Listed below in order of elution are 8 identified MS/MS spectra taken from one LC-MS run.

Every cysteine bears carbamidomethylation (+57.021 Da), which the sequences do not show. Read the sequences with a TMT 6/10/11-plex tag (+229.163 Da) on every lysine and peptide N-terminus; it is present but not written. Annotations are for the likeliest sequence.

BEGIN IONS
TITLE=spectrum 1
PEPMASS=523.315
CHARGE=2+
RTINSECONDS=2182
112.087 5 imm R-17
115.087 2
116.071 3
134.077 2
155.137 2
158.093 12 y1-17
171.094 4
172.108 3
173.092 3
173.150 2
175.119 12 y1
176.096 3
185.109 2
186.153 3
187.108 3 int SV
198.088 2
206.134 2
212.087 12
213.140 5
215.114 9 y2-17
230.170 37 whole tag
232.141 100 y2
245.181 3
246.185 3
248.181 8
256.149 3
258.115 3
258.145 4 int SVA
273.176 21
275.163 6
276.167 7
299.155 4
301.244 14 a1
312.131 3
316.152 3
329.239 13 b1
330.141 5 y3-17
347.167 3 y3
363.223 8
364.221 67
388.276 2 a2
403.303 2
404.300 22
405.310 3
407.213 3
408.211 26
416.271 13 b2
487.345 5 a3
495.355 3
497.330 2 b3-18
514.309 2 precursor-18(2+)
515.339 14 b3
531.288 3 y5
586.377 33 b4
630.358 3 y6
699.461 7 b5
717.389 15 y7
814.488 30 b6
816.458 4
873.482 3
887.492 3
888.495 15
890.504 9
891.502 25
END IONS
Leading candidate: VSVAIDGR
Match probability: 0.99
Mods: only the fixed ones | Chemical formula: C42[13C]4H81N12[15N]O14 | Calculated mass: 1044.6130 Da

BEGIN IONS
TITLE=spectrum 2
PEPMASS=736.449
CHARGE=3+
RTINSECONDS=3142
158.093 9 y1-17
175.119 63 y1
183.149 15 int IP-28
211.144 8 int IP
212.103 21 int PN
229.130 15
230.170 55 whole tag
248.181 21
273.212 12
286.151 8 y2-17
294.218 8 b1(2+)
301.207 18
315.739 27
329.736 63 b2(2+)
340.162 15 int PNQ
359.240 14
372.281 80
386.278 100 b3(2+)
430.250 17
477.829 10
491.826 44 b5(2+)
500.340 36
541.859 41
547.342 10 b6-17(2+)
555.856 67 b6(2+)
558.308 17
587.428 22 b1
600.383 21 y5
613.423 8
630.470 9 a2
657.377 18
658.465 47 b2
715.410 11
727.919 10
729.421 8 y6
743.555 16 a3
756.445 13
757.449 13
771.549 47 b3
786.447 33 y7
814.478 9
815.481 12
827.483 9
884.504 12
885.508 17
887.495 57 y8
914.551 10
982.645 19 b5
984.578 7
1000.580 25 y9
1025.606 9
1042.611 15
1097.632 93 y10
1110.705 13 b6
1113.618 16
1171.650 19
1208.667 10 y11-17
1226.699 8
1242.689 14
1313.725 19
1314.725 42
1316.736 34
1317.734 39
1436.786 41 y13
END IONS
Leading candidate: KAIPNQPLTGEALLQR
Match probability: 0.99
Mods: only the fixed ones | Chemical formula: C93[13C]8H173N25[15N]2O27 | Calculated mass: 2206.3203 Da
Looks chimeric with: AEQVVAGVELAR/2 at m/z 735.93, with 359.24 = y3, 430.25 = b2, 558.31 = b3, 657.38 = b4, 715.41 = y7, 756.45 = b5, 814.48 = y8, 827.48 = b6, 884.50 = b7

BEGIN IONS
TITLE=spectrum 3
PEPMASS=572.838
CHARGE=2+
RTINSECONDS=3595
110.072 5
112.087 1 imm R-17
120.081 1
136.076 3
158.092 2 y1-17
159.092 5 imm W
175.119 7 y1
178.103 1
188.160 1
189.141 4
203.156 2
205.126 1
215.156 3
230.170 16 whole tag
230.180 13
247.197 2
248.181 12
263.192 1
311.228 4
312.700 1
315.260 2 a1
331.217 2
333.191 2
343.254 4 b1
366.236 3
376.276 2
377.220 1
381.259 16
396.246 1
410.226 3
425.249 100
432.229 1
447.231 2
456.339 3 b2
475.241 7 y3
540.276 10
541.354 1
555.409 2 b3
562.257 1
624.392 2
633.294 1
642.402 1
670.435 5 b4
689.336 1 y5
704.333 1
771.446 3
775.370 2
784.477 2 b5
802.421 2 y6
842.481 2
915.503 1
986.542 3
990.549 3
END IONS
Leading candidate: LLVDNWR
Match probability: 0.90
Mods: only the fixed ones | Chemical formula: C50[13C]4H86N13[15N]O13 | Calculated mass: 1143.6603 Da

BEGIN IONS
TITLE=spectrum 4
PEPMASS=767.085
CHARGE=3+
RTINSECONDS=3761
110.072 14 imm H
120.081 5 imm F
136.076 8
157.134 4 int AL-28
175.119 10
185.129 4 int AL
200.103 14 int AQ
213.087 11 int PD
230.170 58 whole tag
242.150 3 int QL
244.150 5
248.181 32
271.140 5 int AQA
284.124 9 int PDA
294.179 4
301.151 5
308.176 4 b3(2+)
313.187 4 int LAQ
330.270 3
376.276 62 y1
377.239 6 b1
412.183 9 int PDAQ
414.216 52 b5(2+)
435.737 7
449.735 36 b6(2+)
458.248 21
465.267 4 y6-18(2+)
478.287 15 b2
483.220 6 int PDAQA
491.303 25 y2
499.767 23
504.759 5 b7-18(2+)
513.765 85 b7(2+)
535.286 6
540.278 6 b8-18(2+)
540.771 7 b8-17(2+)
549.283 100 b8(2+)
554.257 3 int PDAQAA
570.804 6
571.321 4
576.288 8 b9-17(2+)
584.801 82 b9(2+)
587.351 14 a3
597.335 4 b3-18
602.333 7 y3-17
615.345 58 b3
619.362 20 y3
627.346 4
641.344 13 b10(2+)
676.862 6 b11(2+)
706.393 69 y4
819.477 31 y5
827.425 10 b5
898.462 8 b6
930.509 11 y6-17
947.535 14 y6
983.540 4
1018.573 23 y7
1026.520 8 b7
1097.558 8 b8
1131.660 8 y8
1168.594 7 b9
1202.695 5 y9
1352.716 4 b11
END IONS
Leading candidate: FTHPDAQAALAQLSQDK
Match probability: 0.99
Mods: only the fixed ones | Chemical formula: C96[13C]8H165N25[15N]2O31 | Calculated mass: 2298.2374 Da

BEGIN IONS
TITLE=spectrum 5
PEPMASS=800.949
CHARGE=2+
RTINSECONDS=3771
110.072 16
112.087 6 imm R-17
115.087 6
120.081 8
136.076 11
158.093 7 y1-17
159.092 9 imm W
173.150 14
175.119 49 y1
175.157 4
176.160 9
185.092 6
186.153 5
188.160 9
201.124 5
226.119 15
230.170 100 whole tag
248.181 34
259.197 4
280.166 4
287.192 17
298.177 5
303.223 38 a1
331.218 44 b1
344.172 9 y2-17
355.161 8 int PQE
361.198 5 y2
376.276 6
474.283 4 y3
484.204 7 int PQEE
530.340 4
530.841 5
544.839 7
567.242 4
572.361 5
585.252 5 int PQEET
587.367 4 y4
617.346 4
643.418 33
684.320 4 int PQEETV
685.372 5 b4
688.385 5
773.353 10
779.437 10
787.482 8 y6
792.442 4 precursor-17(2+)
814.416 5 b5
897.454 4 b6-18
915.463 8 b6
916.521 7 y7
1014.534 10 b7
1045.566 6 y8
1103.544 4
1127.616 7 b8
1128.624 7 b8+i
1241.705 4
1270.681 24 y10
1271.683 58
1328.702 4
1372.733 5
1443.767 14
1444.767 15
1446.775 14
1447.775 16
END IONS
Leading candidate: TPQEETVILWR
Match probability: 0.99
Mods: only the fixed ones | Chemical formula: C70[13C]4H118N17[15N]O21 | Calculated mass: 1599.8823 Da

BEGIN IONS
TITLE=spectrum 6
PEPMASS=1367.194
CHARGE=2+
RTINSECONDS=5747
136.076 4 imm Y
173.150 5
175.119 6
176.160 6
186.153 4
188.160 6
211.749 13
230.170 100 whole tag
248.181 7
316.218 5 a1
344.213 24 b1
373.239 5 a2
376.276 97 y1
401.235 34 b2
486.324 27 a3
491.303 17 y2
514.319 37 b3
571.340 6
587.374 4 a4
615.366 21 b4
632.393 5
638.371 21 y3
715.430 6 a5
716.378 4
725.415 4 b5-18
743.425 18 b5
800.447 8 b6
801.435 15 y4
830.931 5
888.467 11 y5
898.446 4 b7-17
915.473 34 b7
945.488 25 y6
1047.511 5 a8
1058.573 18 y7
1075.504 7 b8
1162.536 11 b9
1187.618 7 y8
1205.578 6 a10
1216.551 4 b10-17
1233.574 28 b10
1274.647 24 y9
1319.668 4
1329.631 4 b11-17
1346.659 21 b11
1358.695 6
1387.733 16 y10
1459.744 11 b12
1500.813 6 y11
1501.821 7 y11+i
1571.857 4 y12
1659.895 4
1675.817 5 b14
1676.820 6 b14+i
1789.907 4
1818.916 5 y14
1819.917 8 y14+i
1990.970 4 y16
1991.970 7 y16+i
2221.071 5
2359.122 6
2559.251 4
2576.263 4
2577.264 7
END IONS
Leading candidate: NGITQGDCSAIISELGSYFDK
Match probability: 0.99
Mods: only the fixed ones | Chemical formula: C113[13C]8H191N27[15N]2O40S | Calculated mass: 2732.3733 Da

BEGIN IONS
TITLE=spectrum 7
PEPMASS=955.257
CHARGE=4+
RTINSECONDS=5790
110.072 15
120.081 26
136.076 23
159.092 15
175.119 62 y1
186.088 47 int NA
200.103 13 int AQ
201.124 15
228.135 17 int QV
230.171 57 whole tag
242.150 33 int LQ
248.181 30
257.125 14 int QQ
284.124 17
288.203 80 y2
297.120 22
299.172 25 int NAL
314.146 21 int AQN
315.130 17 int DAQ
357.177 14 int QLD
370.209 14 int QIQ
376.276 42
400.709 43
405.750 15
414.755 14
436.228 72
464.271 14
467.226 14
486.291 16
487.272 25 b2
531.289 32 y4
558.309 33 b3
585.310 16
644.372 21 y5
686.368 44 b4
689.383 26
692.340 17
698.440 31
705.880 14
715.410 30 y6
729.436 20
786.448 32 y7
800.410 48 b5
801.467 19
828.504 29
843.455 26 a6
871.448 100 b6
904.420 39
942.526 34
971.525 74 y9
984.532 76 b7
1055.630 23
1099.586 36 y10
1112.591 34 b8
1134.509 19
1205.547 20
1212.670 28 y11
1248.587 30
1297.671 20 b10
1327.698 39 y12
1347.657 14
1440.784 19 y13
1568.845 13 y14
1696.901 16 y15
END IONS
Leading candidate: QEAQNALQGQLGQVDAQIQQLDLQGQAAINEIR
Match probability: 0.99
Mods: only the fixed ones | Chemical formula: C158[13C]4H270N49[15N]O56 | Calculated mass: 3816.9921 Da

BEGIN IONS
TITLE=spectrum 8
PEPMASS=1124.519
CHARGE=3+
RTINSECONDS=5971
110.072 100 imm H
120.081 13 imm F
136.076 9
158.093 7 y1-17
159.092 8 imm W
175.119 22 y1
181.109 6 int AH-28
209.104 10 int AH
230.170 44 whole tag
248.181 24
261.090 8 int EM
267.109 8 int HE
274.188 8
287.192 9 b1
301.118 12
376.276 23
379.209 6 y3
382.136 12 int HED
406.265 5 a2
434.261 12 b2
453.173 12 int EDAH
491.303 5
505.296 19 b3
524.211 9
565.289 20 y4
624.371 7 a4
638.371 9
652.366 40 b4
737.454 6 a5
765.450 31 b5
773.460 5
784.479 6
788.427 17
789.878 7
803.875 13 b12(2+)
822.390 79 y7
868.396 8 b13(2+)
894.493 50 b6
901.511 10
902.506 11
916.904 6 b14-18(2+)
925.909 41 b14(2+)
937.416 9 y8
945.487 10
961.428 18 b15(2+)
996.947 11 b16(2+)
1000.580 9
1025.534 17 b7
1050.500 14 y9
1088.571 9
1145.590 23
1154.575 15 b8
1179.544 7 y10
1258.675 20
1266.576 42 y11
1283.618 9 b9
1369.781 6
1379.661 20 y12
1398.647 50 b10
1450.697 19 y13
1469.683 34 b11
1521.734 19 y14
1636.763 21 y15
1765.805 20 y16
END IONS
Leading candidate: GFAFIEMEEDAHEDAAISELDGAEWFGR
Match probability: 0.99
Mods: only the fixed ones | Chemical formula: C147[13C]4H216N35[15N]O50S | Calculated mass: 3370.5291 Da

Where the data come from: The sample material stems from Synechococcus elongatus PCC 7942 = FACHB-805. Sample conditions: strain: PCC 7942; method: TMT labelling, nanoLC-MS/MS Q Exactive HF-X, HCD DDA; mixed conditions: uninduced, 2 h induced, 4 h induced degron system (3 replicates each). Digestion enzyme: trypsin.